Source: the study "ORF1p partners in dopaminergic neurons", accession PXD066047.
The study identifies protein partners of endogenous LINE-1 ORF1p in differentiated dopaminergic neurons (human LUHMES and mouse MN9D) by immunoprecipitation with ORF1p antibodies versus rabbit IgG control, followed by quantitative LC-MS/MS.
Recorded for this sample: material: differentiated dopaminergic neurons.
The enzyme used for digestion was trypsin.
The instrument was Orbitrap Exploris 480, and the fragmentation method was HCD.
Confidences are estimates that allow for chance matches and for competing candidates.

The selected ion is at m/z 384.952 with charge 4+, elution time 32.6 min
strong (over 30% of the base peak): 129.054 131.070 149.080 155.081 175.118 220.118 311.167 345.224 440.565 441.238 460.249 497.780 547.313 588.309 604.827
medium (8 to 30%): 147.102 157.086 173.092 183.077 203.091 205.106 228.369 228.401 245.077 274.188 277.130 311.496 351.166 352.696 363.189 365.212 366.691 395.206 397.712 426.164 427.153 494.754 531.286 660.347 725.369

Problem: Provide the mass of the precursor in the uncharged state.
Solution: Computed: 1535.779 Da. Method: (m/z − 1.00728) × 4.

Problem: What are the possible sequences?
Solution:
#1 QAEDVIRHGADAVR - confident, 99%

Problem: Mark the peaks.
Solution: y1 at 175.118, y2 at 274.188, y3 at 345.224, y4 at 460.249, y5 at 531.286, y6 at 588.309, y7 at 725.369, y7²⁺ at 363.189, y8²⁺ at 441.238, y9²⁺ at 497.780, y10²⁺ at 547.313, y10³⁺ at 365.212, y11²⁺ at 604.827, y12-H2O²⁺ at 660.347, b2-NH3 at 183.077, b4-H2O at 426.164, b7-H2O²⁺ at 397.712, b9-H2O²⁺ at 494.754, int. ED at 245.077

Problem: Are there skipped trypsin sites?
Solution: 1; cleavage was missed after R7.

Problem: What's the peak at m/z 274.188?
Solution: Peak m/z 274.188 -> y2: the last 2 residues (VR), charge 1+.